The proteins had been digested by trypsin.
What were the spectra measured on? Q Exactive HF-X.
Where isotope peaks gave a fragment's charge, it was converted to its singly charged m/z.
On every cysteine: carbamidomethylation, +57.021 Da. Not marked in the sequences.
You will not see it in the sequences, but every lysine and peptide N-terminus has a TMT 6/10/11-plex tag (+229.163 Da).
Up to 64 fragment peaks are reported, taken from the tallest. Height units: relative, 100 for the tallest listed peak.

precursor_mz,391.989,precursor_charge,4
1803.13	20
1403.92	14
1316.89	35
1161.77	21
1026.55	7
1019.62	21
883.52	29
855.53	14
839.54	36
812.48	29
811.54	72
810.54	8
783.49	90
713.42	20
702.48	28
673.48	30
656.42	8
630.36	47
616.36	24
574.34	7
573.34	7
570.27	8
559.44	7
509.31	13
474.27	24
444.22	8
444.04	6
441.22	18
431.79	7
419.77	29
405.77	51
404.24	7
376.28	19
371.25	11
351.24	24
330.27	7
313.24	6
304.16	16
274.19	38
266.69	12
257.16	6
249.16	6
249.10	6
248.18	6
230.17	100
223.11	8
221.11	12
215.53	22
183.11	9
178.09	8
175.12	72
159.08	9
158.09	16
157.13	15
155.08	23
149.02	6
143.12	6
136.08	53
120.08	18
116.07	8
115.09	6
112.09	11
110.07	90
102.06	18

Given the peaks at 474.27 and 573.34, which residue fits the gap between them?
The match is valine (V): gap 99.07, residue mass 99.07.

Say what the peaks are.
175.12: y1; 274.19: y2; 474.27: y4; 573.34: y5; 630.36: y6; 351.24: b2^2+; 419.77: b3^2+; 158.09: y1-NH3; 257.16: y2-NH3; 559.44: a1; 673.48: a2; 810.54: a3; 102.06: E immonium; 110.07: H immonium; 112.09: R-NH3 immonium; 230.17: whole tag

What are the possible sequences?
KNHPGVAEVR
Match confidence: firm

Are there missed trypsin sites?
1, C-terminal to K1.

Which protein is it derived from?
Zinc finger and BTB domain-containing protein 34 (ZBTB34, Q8NCN2), residues 449 to 458.

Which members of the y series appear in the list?
y1, y2, y4, y5 and y6.